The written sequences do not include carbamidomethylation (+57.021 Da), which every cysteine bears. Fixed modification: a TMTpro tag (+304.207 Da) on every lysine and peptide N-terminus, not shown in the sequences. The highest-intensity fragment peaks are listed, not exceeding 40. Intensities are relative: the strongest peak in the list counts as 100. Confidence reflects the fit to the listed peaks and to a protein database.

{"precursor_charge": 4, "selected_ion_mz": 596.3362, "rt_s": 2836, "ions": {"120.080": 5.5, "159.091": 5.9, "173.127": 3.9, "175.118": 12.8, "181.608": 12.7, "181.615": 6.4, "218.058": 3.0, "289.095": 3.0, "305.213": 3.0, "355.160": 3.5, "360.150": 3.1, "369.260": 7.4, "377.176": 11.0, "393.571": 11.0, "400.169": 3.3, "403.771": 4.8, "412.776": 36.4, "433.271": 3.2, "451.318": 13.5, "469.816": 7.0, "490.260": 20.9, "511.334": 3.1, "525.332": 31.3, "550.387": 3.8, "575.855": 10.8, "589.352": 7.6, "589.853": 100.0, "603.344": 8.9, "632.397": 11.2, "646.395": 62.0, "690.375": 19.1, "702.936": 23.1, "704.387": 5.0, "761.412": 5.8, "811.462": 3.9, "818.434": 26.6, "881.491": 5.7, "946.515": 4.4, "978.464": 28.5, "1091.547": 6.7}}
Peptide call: KSPQELLCGASLISDR [very high]
Calculated monoisotopic mass: 2381.3234 Da
Precursor mass error: -3.2 ppm
Cleavages seen: 13 of 15
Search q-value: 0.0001
Precursor neutral mass: 2381.316 Da
Peak assignments:
- b5++, 589.853
- b6++, 646.395
- b2++, 412.776
- b4++, 525.332
- y9+, 978.464
- y8+, 818.434
- b7++, 702.936
- y4+, 490.260
- y6+, 690.375
- y1+, 175.118
- y3+, 377.176
- y5+, 603.344
- b1++, 369.260
- y10+, 1091.547
- y7+, 761.412
- b11-H2O++, 881.491
- b2-H2O++, 403.771
- b9++, 811.462
- int. PQE, 355.160
- y3-NH3+, 360.150
- int. CGA, 289.095
- tag ion, 305.213
- int. CG, 218.058

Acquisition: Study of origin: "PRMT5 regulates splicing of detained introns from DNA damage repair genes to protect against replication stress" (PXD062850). Organism of origin: Homo sapiens. Sample details: material: Merkel cell carcinoma cells. Cleavage enzyme: trypsin. Instrument: Orbitrap Eclipse (fragmentation by HCD).